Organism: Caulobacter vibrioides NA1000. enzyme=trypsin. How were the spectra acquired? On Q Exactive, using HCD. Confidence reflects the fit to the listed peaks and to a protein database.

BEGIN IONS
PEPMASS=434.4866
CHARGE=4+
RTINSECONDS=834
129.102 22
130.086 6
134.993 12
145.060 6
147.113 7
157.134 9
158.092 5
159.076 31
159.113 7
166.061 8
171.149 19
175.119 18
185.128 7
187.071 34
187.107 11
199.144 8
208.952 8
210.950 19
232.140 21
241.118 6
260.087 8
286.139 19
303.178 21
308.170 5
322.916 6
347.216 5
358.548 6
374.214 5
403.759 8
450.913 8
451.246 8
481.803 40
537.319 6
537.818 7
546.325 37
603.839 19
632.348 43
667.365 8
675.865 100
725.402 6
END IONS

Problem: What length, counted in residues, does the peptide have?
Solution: Peptide length = 16 residues.

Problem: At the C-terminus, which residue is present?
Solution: It is arginine (R).

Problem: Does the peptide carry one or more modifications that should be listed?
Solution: No modification to report.

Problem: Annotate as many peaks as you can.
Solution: 175.119: y(1) +R, 347.216: y(5)^2, 403.759: y(6)^2 +I, 481.803: y(8)^2 +GV, 546.325: y(9)^2 +E, 603.839: y(10)^2 +D, 632.348: y(11)^2 +G, 675.865: y(12)^2 +S, 450.913: y(12)^3, 725.402: y(13)^2 +V, 187.071: b(2) +DA, 286.139: b(3) +V, 158.092: y(1)-NH3, 537.319: y(9)-H2O^2, 159.076: a(2), 145.060: SG internal, 159.113: VS-CO internal, 171.149: VV-CO internal, 187.107: VS internal, 199.144: VV internal, 260.087: SGD internal, 451.246: y(12)^3 iso1, 537.818: y(9)-H2O^2 iso1

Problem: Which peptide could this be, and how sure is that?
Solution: DAVVSGDEGVIKPHRR (0.99)